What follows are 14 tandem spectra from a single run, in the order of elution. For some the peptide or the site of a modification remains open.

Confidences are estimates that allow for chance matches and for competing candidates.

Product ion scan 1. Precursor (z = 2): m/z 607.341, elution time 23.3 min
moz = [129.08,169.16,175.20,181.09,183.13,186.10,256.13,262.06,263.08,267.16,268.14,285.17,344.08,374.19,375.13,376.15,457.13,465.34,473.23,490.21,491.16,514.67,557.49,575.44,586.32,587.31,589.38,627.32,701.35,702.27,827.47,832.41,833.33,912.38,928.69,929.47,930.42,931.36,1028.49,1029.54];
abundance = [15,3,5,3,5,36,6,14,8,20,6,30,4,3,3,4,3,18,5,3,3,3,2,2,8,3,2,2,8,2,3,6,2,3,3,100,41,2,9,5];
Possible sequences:
  GKVPMNIVAQ[Deamidated]R (tentative, 50%)
  GKVPMN[Deamidated]IVAQR (speculative, 35%)
  anything else (speculative, 15%)
Labelled peaks under the best match:
b2-NH3: 169.16
y1: 175.20
b2: 186.10
b3-H2O: 267.16
b3: 285.17
y3: 375.13
y4-NH3: 457.13
y8 2+: 465.34
y9 2+: 514.67
b6: 627.32
y6: 701.35
y6 13C: 702.27
y7: 832.41
y7 13C: 833.33
y8-NH3: 912.38
y8: 929.47
y8 13C: 930.42
y9: 1028.49
y9 13C: 1029.54

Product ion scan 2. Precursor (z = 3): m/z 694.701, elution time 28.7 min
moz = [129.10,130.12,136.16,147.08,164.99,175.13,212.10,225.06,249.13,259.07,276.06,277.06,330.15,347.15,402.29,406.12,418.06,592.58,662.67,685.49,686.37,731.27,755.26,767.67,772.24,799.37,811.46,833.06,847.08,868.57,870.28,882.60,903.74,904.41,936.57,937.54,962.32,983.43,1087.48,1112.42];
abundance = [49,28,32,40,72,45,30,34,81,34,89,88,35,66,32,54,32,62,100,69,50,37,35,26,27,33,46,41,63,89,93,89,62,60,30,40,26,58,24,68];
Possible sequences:
  M[Oxidation]QAASGQLQQSHLLK[Carbamyl]QVR (good, 85%)
  anything else (speculative, 15%)
Bonds covered: 8 of 17 | Residues the ladder does not order: M1-Q2, S5-S11, Q16-V17
Labelled peaks:
y1: 175.13
b2: 276.06
b3: 347.15
y3: 402.29
b4: 418.06
b14 2+: 755.26
y6: 799.37
y14 2+: 833.06
y15 2+: 868.57
y16 2+: 904.41
y7: 936.57

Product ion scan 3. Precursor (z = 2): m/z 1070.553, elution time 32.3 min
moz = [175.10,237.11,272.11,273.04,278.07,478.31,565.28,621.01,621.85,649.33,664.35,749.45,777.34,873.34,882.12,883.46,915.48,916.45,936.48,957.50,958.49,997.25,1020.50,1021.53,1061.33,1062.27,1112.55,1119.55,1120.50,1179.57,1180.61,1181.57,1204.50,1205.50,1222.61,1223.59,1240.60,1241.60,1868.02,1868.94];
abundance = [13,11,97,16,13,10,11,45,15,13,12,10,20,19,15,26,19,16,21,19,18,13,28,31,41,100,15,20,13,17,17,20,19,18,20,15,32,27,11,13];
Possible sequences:
  RN[Deamidated]GHVVIAGDGQATLGNTVMK as its M+1 isotope (tentative, 55%)
  anything else (tentative, 45%)
Labelled peaks:
b2: 272.11
y2: 278.07
y4: 478.31
b5: 565.28
y6: 649.33
b6: 664.35
a7: 749.45
b7: 777.34
b18 2+: 882.12
b10: 1020.50
prec-H2O 2+: 1061.33
y11: 1119.55
y11 13C: 1120.50
y19: 1868.02
y19 13C: 1868.94

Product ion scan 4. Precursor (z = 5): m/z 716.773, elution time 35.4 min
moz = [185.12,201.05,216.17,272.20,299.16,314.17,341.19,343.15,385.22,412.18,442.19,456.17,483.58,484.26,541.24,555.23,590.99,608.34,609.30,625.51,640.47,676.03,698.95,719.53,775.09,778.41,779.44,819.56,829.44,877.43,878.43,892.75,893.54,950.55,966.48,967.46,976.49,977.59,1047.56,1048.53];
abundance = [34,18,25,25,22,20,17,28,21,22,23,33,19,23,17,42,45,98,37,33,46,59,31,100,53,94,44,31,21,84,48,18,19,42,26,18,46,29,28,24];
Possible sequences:
  NTTIPTK[Carbamyl]HSQVFSTAEDNQSAVTIHVLQGERK (speculative, 30%)
  anything else (fair, 70%)
Labelled peaks:
b2: 216.17
b3-H2O: 299.16
b4-H2O: 412.18
y10 2+: 590.99
y11 2+: 640.47
y12 2+: 676.03
y13 2+: 719.53
y7: 829.44
b16 2+: 893.54
y8: 966.48
y8 13C: 967.46

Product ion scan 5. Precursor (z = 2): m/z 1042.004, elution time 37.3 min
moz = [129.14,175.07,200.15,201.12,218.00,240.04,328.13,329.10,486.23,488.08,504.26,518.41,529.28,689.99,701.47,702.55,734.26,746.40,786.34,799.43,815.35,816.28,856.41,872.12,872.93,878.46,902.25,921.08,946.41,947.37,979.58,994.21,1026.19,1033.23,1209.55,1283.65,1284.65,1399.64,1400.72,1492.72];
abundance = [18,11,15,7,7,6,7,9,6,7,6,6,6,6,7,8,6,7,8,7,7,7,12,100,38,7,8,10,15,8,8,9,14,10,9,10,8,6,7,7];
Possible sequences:
  AKVTEKETTFNELMN[Deamidated]QQA (tentative, 45%)
  AKVTEKETTFN[Deamidated]ELMNQQA (speculative, 25%)
  AKVTEKETTFNELMNQ[Deamidated]QA (speculative, 5%)
  anything else (speculative, 25%)
Labelled peaks under the best match:
b2: 200.15
y2: 218.00
y3-H2O: 328.13
y3-NH3: 329.10
b5: 529.28
b12 2+: 689.99
b13 2+: 746.40
b7: 786.34
y7-H2O: 816.28
prec-H2O 2+: 1033.23

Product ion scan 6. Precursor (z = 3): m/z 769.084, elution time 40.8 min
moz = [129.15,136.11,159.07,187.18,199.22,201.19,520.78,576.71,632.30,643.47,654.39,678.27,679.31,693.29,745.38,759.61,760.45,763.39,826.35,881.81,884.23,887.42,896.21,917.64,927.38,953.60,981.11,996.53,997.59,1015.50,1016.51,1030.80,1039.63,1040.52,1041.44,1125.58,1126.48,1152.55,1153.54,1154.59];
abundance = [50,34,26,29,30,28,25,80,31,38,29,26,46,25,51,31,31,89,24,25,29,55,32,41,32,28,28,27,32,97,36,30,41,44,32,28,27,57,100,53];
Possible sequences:
  AAESRPAPFLIHQESNVIVRA (good, 90%)
Bonds covered: 9 of 20 | Residues the ladder does not order: A2-R5, P6-F9, E14-I18, R20-A21
Labelled peaks:
b10 2+: 520.78
y10 2+: 576.71
b18 3+ or y6-NH3: 654.39
y20 3+: 745.38
y8: 887.42
y16 2+: 896.21
b9: 927.38
b18 2+: 981.11
y9: 1015.50
y9 13C: 1016.51
b19 2+: 1030.80
b10: 1040.52
b10 13C: 1041.44
a11: 1125.58
y10: 1152.55
b11: 1153.54
b11 13C: 1154.59

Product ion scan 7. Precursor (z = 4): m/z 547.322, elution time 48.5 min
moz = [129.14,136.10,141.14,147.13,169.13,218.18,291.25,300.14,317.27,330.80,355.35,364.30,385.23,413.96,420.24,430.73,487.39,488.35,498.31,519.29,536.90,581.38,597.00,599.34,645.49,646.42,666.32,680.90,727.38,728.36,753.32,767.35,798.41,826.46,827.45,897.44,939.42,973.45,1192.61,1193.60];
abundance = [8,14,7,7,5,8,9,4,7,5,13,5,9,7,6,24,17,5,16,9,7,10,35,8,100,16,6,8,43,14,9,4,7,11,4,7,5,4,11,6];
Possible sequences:
  [Acetyl]-KTLLTQVAPPGVTAHVVDVAK (fair, 70%)
  K[Acetyl]TLLTQVAPPGVTAHVVDVAK (speculative, 15%)
  anything else (speculative, 15%)
Labelled peaks under the best match:
y1-H2O: 129.14
y1: 147.13
y2: 218.18
b5-H2O 2+: 291.25
y3: 317.27
b6-H2O 2+: 355.35
b6 2+: 364.30
b3: 385.23
b7 2+: 413.96
y8 2+: 420.24
y13 3+: 430.73
y15 3+: 487.39
b4: 498.31
b5-H2O: 581.38
y12 2+: 597.00
b5: 599.34
y13 2+: 645.49
y14 2+ or b20 3+: 680.90
b6: 727.38
b6 13C: 728.36
y7: 767.35
a7: 798.41
b7: 826.46
b7 13C: 827.45
b8: 897.44
y9: 939.42
y12: 1192.61
y12 13C: 1193.60

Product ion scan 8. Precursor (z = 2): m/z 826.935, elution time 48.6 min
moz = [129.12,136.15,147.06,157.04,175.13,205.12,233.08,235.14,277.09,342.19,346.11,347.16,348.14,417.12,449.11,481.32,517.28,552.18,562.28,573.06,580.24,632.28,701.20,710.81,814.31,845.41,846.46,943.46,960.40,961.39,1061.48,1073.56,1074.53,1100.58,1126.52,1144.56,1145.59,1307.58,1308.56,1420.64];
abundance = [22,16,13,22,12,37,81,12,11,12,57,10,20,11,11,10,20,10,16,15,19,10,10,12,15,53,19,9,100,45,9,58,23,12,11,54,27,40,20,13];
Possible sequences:
  TMLYAIN[Deamidated]GGVDEKLK (good, 90%)
Bonds covered: 9 of 14 | Residues the ladder does not order: T1-M2, G8-V10, E12-L14
Labelled peaks:
y1-H2O: 129.12
imm Y: 136.15
y1: 147.06
a2: 205.12
b2: 233.08
b3: 346.11
y4: 517.28
a5: 552.18
b5-H2O: 562.28
y11 2+: 573.06
b5: 580.24
y5: 632.28
y13 2+: 710.81
y8: 845.41
y8 13C: 846.46
y9-NH3: 943.46
y9: 960.40
y9 13C: 961.39
y10: 1073.56
y10 13C: 1074.53
y11-H2O: 1126.52
y11: 1144.56
y11 13C: 1145.59
y12: 1307.58
y12 13C: 1308.56
y13: 1420.64

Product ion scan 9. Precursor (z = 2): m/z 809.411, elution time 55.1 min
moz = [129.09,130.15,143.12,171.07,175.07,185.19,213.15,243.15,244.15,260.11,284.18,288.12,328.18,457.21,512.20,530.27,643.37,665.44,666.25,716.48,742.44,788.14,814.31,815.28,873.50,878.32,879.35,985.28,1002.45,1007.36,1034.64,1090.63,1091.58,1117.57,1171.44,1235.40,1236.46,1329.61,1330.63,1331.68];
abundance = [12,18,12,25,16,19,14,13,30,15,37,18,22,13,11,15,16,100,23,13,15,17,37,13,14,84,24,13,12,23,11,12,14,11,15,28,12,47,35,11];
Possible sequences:
  WTPDDEMVLNKLR as its M+1 isotope (firm, 99%)
Bonds covered: 8 of 12 | Residues the ladder does not order: W1-T2, P3-D4, N10-L12
Labelled peaks:
y1: 175.07
a2: 260.11
b2 or y2: 288.12
y4-H2O: 512.20
y4: 530.27
y5: 643.37
y11 2+ or b11 2+: 665.44
y6: 742.44
y7: 873.50
y8: 1002.45
y9: 1117.57
y11: 1329.61
y11 13C: 1330.63

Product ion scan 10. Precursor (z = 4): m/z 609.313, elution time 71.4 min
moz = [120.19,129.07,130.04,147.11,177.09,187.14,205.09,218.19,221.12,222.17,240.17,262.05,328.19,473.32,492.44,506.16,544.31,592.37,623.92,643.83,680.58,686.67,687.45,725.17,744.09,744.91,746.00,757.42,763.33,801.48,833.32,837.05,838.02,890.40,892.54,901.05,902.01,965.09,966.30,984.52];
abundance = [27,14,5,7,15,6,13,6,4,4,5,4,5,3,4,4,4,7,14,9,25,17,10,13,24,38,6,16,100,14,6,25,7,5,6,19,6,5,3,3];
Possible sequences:
  FGGN[Deamidated]EKQALELPRELFEEQAK (good, 95%)
Bonds covered: 12 of 20 | Residues the ladder does not order: F1-G2, P12-Q19
Labelled peaks:
imm F: 120.19
y1-H2O: 129.07
y1: 147.11
a2: 177.09
b2-H2O: 187.14
b2: 205.09
y2: 218.19
b3: 262.05
y3-H2O: 328.19
b5: 506.16
y10 2+: 623.92
y11 2+: 680.58
y17 3+: 686.67
y18 3+: 725.17
y12 2+: 744.91
y20 3+ or b20 3+: 763.33
y13 2+: 801.48
b8: 833.32
y14 2+: 837.05
y15 2+: 901.05
y16 2+: 965.09

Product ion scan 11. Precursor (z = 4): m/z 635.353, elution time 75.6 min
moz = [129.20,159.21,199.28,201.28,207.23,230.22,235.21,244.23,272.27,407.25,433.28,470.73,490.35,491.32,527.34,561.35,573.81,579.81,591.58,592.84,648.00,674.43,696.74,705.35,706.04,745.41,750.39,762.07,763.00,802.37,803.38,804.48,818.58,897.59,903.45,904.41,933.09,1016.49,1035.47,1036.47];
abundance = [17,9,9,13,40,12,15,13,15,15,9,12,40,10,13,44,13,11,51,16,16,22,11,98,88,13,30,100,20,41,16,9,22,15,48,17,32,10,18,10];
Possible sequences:
  KN[Deamidated]GLRVTPADQIDIITGALAGTANK (fair, 80%)
  anything else (speculative, 20%)
Labelled peaks:
y1-H2O: 129.20
b2: 244.23
y4: 433.28
b13 3+: 470.73
y5: 490.35
y5 13C: 491.32
b10 2+: 527.34
y6: 561.35
b16 3+: 579.81
b11 2+: 591.58
b12 2+: 648.00
y7: 674.43
b13 2+: 705.35
y8: 745.41
b14 2+: 762.07
y9: 802.37
y9 13C: 803.38
b15 2+: 818.58
b17 2+: 897.59
y10: 903.45
y10 13C: 904.41
b18 2+: 933.09
y11: 1016.49
b10-H2O: 1035.47
b10-H2O 13C: 1036.47

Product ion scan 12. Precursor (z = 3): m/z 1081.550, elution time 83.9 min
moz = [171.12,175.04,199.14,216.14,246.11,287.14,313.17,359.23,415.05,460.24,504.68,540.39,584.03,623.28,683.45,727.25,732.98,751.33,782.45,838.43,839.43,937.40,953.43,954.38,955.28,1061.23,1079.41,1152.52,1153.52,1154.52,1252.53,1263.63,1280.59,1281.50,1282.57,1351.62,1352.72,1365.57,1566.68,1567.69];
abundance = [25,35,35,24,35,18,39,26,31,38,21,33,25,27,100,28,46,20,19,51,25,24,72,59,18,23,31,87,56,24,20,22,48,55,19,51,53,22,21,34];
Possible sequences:
  VVNPSDDPIAASQAVVLSQAQAQN[Deamidated]SQYTLAR (good, 95%)
Bonds covered: 22 of 30 | Residues the ladder does not order: P4-D7, P8-I9, Q13-A14, S18-Q19, A22-Q23
Labelled peaks:
a2: 171.12
y1: 175.04
b2: 199.14
y2: 246.11
b3: 313.17
y3: 359.23
y4: 460.24
b10 2+: 504.68
b11 2+: 540.39
b12 2+: 584.03
y5: 623.28
b14 2+: 683.45
b7: 727.25
b15 2+: 732.98
y6: 751.33
b16 2+: 782.45
y7: 838.43
y7 13C: 839.43
b9: 937.40
y8: 953.43
b11: 1079.41
y10: 1152.52
y11-NH3: 1263.63
y11: 1280.59
y12: 1351.62
y12 13C: 1352.72
b14: 1365.57
y14: 1566.68

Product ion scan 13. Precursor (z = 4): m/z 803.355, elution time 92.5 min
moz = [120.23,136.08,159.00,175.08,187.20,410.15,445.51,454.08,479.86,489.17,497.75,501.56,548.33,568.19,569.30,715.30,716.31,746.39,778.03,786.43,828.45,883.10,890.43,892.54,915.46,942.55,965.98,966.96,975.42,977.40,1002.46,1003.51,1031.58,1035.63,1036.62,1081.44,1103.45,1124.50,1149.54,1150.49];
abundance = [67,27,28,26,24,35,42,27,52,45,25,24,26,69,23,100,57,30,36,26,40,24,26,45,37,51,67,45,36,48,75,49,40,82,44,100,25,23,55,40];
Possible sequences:
  QFHHGDGQSFN[Deamidated]AEDFDDIFSSIFGQHAR (fair, 75%)
  anything else (speculative, 25%)
Labelled peaks:
imm F: 120.23
y1: 175.08
b8 2+: 454.08
b9 2+: 497.75
y5: 568.19
y5 13C: 569.30
y6: 715.30
y6 13C: 716.31
b14 2+: 786.43
y7: 828.45
y8: 915.46
y16 2+: 942.55
b17-H2O 2+: 965.98
y9: 1002.46
y9 13C: 1003.51
b18 2+: 1031.58
y18 2+: 1035.63
b10-NH3: 1124.50
y10: 1149.54
y10 13C: 1150.49

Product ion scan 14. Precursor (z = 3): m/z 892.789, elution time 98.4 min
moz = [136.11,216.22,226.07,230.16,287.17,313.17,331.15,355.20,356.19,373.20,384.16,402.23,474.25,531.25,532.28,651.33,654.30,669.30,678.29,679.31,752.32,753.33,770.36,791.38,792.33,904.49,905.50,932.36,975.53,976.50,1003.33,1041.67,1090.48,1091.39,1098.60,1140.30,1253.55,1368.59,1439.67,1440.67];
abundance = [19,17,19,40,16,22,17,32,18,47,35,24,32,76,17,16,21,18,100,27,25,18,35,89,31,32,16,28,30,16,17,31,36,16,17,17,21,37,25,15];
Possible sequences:
  TQTAPVATPQELAN[Deamidated]YDAIIFGTPTR (good, 95%)
Bonds covered: 16 of 24 | Residues the ladder does not order: T1-Q2, P5-A7, P9-L12, P23-R25
Labelled peaks:
imm Y: 136.11
b2: 230.16
b3-H2O: 313.17
b3: 331.15
y3-H2O: 355.20
y3: 373.20
b4-H2O: 384.16
b4: 402.23
y4: 474.25
y5: 531.25
y5 13C: 532.28
b7-H2O: 651.33
b7: 669.30
y6: 678.29
y6 13C: 679.31
b8-H2O: 752.32
b8: 770.36
y7: 791.38
y7 13C: 792.33
y8: 904.49
y9: 975.53
y9 13C: 976.50
y10: 1090.48
y10 13C: 1091.39
y11: 1253.55
y12: 1368.59
y13: 1439.67
y13 13C: 1440.67

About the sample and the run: Peptides were generated by digestion with trypsin. Note that the data were acquired on Orbitrap Fusion with HCD fragmentation. Fragment masses are of low resolution, good to about 0.5 m/z.